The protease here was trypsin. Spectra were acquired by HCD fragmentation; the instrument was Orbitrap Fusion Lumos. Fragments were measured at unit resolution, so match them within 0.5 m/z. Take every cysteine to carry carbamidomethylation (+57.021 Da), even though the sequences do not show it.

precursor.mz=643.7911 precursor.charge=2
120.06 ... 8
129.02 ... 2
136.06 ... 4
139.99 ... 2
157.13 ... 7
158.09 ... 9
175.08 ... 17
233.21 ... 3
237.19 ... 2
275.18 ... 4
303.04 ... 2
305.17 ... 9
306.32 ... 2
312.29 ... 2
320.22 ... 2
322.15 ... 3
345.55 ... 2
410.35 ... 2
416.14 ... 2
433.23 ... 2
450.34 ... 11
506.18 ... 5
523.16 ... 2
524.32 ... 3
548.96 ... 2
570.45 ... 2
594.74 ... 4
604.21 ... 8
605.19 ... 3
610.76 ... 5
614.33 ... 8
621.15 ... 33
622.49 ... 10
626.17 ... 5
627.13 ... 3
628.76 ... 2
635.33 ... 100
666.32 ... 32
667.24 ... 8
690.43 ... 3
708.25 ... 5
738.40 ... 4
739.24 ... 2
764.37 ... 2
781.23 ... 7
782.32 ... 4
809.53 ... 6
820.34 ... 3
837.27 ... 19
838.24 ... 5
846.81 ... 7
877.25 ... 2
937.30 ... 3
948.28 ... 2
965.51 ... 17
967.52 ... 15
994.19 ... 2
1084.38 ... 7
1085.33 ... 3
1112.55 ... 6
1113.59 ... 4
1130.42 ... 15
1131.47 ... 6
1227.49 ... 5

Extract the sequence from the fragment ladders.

For precursor m/z 643.7911 and charge 2+: neutral mass 1285.568 Da.

Here is the y series, read from the C-terminus and starting from water plus a proton (19.018):
y1 175.08: +156.06 = R
y2 322.15: +147.07 = F
y3 450.34: +128.19 = K/Q
y5 666.32: +215.98 = a mass that would fit D + T, or E + S
y6 781.23: +114.91 = D
y 967.52: +186.29 = a mass that would fit W, or A + D, or E + G, or S + V
y 1130.42: +162.90 = Y
Delta mass, final y ion to intact peptide (MH+): 156.15 = R

In the b series, reading runs from the N-terminus and begins at a proton (1.007):
b2 320.22: +319.21 = a mass that would fit R + Y
b 506.18: +185.96 = a mass that would fit W, or A + D, or E + G, or S + V
b 621.15: +114.97 = D
b 708.25: +87.10 = S
b 837.27: +129.02 = E
b 965.51: +128.24 = K/Q
From the final b ion to the full peptide (MH+, water subtracted): 303.05 = a mass that would fit F + R, or M(+15.99) + R

Reading, N- to C-terminus: RY[185.96 Da]DSE(K/Q)FR (unresolved stretches are given as masses).

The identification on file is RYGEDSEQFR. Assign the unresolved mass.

GE accounts for the 185.96 gap (calc. 186.064).
Its calculated mass is 1285.569 Da, and the precursor gives 1285.568.

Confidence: secure, 99%
Labelled peaks: imm F (120.06) | a1 (129.02) | imm Y (136.06) | y1-H2O (157.13) | y1-NH3 (158.09) | y1 (175.08) | b2-NH3 (303.04) | y2-NH3 (305.17) | b2 (320.22) | y2 (322.15) | y3-NH3 (433.23) | y3 (450.34) | b4 (506.18) | b5-NH3 (604.21) | b5-NH3 iso1 (605.19) | b5 (621.15) | y5 (666.32) | y5 iso1 (667.24) | b6-H2O (690.43) | b6 (708.25) | y6-NH3 (764.37) | y6 (781.23) | y6 iso1 (782.32) | b7-NH3 (820.34) | b7 (837.27) | b7 iso1 (838.24) | b8-NH3 (948.28) | b8 (965.51) | y8 (967.52) | y9 (1130.42) | y9 iso1 (1131.47)